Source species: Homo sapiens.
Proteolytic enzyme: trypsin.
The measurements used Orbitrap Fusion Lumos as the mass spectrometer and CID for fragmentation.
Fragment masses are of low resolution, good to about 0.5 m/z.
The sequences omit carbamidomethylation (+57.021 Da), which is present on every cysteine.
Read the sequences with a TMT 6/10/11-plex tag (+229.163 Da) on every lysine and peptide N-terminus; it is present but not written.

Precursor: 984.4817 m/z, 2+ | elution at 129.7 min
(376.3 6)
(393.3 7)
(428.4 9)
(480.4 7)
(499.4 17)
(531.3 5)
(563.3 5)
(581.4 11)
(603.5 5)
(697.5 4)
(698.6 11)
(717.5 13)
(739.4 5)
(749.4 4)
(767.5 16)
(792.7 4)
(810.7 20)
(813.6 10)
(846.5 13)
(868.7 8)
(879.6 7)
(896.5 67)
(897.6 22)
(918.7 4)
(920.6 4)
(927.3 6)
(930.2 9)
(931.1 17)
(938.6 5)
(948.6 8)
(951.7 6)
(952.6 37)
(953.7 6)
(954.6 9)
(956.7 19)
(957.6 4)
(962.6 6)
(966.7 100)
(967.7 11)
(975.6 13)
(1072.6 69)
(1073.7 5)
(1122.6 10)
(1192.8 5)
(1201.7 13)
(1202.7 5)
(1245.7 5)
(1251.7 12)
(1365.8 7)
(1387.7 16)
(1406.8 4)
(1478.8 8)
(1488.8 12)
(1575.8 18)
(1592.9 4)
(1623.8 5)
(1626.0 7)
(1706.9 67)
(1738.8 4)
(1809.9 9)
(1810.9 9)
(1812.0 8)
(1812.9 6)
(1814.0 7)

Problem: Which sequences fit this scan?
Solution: YSTWEPEENILDSR, near certain, 99%

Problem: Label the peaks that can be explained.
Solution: {"393.3": "b1", "480.4": "b2", "563.3": "b3-H2O", "581.4": "b3", "603.5": "y5", "717.5": "y6", "739.4": "a4", "749.4": "b4-H2O", "767.5": "b4", "846.5": "y7", "868.7": "a5", "896.5": "b5", "897.6": "b5 isotope", "1072.6": "y9", "1073.7": "y9 isotope", "1122.6": "b7", "1201.7": "y10", "1202.7": "y10 isotope", "1251.7": "b8", "1365.8": "b9", "1387.7": "y11", "1478.8": "b10", "1488.8": "y12", "1575.8": "y13", "1706.9": "b12"}